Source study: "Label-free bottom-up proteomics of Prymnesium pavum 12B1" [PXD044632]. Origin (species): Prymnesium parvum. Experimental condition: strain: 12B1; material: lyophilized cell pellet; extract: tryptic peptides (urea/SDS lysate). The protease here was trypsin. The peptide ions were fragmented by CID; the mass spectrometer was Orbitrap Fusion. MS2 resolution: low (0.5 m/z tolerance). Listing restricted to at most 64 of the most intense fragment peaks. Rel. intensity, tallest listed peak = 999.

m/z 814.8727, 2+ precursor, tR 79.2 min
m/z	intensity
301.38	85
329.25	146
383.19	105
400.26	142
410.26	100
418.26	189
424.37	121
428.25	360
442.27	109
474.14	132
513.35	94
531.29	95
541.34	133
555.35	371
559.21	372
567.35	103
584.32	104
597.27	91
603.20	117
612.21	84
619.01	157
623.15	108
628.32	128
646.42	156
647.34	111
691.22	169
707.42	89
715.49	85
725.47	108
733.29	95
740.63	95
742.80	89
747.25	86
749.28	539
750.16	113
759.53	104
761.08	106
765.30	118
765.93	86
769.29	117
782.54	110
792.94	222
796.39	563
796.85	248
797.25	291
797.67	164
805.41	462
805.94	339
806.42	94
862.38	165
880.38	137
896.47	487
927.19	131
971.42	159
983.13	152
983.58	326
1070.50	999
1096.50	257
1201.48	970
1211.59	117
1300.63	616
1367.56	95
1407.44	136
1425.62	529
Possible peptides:
1. SGAIVMSSFSDEDVGK, 0.98
Bond coverage: 10 of 15
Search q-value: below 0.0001
Source protein: Cysteinyl-tRNA ligase anticodon binding domain-containing protein (AB1Y20_007417, A0AB34IW13)
Protein positions: 795-810
Peak labels: {"1070.50": "y10", "1201.48": "y11", "1300.63": "y12", "749.28": "y7", "1425.62": "b14", "896.47": "y8", "805.41": "precursor-H2O++", "559.21": "b6", "428.25": "b5", "983.58": "y9", "418.26": "y4", "862.38": "b9-H2O", "646.42": "b7", "329.25": "b4", "400.26": "a5 or y4-H2O", "880.38": "b9", "541.34": "b6-H2O", "628.32": "b7-H2O", "1211.59": "b12", "750.16": "y7 M+1", "410.26": "b5-H2O", "733.29": "b8", "531.29": "a6", "742.80": "y14++", "707.42": "y13++"}